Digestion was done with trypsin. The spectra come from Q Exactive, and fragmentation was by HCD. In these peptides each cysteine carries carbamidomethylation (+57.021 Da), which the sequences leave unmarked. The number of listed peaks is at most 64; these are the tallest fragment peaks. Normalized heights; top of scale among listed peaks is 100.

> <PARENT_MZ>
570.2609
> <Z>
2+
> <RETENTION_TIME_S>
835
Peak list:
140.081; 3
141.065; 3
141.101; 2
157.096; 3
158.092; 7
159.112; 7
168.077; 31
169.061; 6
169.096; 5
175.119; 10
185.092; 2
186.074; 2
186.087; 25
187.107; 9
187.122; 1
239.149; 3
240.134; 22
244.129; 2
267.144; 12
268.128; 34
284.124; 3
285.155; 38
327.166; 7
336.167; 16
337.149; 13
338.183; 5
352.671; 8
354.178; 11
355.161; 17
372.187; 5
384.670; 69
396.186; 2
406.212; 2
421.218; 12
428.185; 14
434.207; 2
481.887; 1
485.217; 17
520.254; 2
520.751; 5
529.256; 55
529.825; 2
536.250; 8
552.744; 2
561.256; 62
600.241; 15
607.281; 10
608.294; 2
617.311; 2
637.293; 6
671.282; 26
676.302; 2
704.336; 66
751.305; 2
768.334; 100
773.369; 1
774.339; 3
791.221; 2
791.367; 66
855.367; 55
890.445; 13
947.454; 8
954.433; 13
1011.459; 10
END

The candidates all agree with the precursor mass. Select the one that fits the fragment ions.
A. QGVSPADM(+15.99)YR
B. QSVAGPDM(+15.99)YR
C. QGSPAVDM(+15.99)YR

Answer: A (QGVSPADM(+15.99)YR).

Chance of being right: 99%
Marked peaks: 141.101 -> internal PA-CO, 157.096 -> internal GV, 158.092 -> a2, 159.112 -> internal VS-CO, 168.077 -> b2-H2O, 169.061 -> b2-NH3, 169.096 -> internal PA, 175.119 -> y1, 185.092 -> internal SP, 186.087 -> b2, 187.107 -> internal VS, 244.129 -> internal GVS, 267.144 -> b3-H2O, 268.128 -> b3-NH3, 284.124 -> internal PAD, 285.155 -> b3, 338.183 -> y2, 352.671 -> y6-CH4SO^2, 354.178 -> b4-H2O, 355.161 -> b4-NH3, 372.187 -> b4, 384.670 -> y6^2, 396.186 -> y7-CH4SO^2, 421.218 -> y3-CH4SO, 428.185 -> y7^2, 485.217 -> y3, 536.250 -> y4-CH4SO, 561.256 -> p-H2O^2, 600.241 -> y4, 607.281 -> y5-CH4SO, 637.293 -> b7-H2O, 671.282 -> y5, 704.336 -> y6-CH4SO, 751.305 -> y6-NH3, 768.334 -> y6, 791.367 -> y7-CH4SO, 855.367 -> y7, 947.454 -> y9-CH4SO, 954.433 -> y8, 1011.459 -> y9